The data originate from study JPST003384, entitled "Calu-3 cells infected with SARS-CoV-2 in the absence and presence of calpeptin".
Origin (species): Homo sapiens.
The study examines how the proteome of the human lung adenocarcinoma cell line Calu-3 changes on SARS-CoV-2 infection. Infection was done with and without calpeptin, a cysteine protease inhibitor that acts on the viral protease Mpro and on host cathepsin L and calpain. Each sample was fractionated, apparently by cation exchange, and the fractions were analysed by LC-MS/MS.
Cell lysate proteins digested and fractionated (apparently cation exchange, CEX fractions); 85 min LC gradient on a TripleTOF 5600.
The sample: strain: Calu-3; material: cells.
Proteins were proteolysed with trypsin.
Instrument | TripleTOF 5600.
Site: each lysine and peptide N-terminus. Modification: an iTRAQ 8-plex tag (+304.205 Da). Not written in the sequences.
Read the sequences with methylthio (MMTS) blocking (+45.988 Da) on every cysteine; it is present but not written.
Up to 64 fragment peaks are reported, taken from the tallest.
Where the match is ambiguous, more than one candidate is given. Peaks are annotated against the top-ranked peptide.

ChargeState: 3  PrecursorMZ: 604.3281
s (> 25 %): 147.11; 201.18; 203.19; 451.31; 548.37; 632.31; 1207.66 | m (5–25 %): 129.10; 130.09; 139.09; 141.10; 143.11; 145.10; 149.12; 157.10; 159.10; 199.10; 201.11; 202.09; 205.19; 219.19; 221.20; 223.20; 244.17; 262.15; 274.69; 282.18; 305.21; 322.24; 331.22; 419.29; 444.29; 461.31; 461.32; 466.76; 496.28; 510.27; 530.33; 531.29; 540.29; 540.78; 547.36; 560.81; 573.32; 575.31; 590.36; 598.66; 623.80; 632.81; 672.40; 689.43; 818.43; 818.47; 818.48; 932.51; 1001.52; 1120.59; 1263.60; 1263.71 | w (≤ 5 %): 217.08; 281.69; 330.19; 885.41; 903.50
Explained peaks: 451.31 -> y1, 548.37 -> y2, 274.69 -> y2++, 461.31 -> b1, 590.36 -> b2, 689.43 -> b3, 818.47 -> b4, 932.51 -> b5, 466.76 -> b5++, 510.27 -> b6++, 1263.60 -> b8, 632.31 -> b8++, 573.32 -> b2-NH3, 672.40 -> b3-NH3, 1001.52 -> b6-H2O, 623.80 -> b8-NH3++, 598.66 -> prec-NH3+++, 305.21 -> tag ion
Top candidate: REVENSEDPK, probability 0.99
Monoisotopic mass: 1809.9682 Da
Precursor error: -3.2 ppm
Backbone bonds with an ion: 8 of 9
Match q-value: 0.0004
Taxon: Homo sapiens
Order not shown by the fragments: E7-D8